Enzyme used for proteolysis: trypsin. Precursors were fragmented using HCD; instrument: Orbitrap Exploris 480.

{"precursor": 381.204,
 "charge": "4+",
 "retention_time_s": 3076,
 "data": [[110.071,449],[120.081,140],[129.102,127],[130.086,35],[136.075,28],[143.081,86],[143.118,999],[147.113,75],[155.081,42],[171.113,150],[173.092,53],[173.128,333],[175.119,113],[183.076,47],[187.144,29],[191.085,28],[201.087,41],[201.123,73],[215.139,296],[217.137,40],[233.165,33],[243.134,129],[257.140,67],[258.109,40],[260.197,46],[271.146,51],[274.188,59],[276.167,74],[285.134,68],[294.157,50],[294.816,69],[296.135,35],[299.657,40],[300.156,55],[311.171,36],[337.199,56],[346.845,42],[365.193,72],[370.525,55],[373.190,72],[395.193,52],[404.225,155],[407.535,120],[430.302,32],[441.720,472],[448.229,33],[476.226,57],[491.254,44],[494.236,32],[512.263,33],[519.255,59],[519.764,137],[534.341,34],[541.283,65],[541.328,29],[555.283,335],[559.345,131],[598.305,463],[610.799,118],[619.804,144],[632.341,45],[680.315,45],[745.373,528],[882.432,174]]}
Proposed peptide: GLLEAGVHFGHQTR
Assignment confidence: 99%
Molecular formula: C67H104N22O19 | Calculated mass: 1520.7848 Da | Cleavages seen: 11 of 13 | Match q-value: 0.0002 | Residues the ladder does not order: G1-L2, G6-V7
Assignments: imm. H at 110.07 | imm. F at 120.08 | a2 at 143.12 | b2 at 171.11 | int(EA-CO) at 173.09 | y1 at 175.12 | int(EA-H2O) at 183.08 | int(EA) at 201.09 | int(LE-CO) at 215.14 | int(LE) at 243.13 | int(HF-CO) at 257.14 | int(EAG) at 258.11 | y4²⁺ at 271.15 | y2 at 276.17 | int(HF) at 285.13 | int(GVH) at 294.16 | y7³⁺ at 294.82 | y5²⁺ at 299.66 | y9³⁺ at 346.85 | int(AGVH) at 365.19 | y10³⁺ at 370.53 | y6²⁺ at 373.19 | y3 at 404.23 | y7²⁺ at 441.72 | y9²⁺ at 519.76 | y4 at 541.28 | y10²⁺ at 555.28 | y5 at 598.31 | y11-H2O²⁺ at 610.80 | y11²⁺ at 619.80 | y6 at 745.37 | y7 at 882.43